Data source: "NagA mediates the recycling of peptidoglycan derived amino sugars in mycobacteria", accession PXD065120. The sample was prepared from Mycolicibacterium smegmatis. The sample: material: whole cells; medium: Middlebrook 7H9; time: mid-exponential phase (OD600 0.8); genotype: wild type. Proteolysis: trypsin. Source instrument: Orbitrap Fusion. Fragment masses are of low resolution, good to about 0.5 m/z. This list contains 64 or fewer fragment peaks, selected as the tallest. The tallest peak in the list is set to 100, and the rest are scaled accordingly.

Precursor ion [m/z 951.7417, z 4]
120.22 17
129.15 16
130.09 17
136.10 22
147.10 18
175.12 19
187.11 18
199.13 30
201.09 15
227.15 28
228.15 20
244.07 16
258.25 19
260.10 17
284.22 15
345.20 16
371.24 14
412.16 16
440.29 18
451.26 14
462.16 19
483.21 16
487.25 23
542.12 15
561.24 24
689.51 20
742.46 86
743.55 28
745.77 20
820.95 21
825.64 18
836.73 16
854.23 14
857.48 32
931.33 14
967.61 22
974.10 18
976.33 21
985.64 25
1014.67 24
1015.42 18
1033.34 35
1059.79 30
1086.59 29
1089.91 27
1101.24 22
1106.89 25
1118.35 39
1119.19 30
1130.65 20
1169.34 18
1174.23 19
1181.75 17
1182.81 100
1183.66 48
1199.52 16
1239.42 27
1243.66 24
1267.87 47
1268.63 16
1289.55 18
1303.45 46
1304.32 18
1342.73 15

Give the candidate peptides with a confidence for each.
ILAEFGDHLTEEQRVPDNLGELGALTQDPSANIIK
Probability correct: 99%
Alternatives: none in contention

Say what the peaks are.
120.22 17 immonium F
129.15 16 y1-H2O
130.09 17 y1-NH3
136.10 22 unassigned
147.10 18 y1
175.12 19 unassigned
187.11 18 y3++
199.13 30 a2
201.09 15 unassigned
227.15 28 b2
228.15 20 unassigned
244.07 16 unassigned
258.25 19 unassigned
260.10 17 y2
284.22 15 unassigned
345.20 16 unassigned
371.24 14 unassigned
412.16 16 unassigned
440.29 18 unassigned
451.26 14 unassigned
462.16 19 unassigned
483.21 16 unassigned
487.25 23 y4
542.12 15 unassigned
561.24 24 unassigned
689.51 20 unassigned
742.46 86 y7
743.55 28 y7 isotope
745.77 20 unassigned
820.95 21 unassigned
825.64 18 unassigned
836.73 16 unassigned
854.23 14 unassigned
857.48 32 y8
931.33 14 unassigned
967.61 22 unassigned
974.10 18 unassigned
976.33 21 unassigned
985.64 25 y9
1014.67 24 unassigned
1015.42 18 unassigned
1033.34 35 b18++ or y20++
1059.79 30 unassigned
1086.59 29 y10
1089.91 27 unassigned
1101.24 22 unassigned
1106.89 25 b31+++
1118.35 39 b20++
1119.19 30 unassigned
1130.65 20 unassigned
1169.34 18 unassigned
1174.23 19 unassigned
1181.75 17 unassigned
1182.81 100 b21++
1183.66 48 unassigned
1199.52 16 unassigned
1239.42 27 b22++
1243.66 24 unassigned
1267.87 47 b23++
1268.63 16 unassigned
1289.55 18 y24++
1303.45 46 b24++
1304.32 18 unassigned
1342.73 15 unassigned

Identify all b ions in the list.
b2, b20, b21, b22, b23, b24 and b31.

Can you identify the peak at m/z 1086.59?
The annotation at m/z 1086.59 is y10, which stands for the last 10 residues (TQDPSANIIK), charge 1+.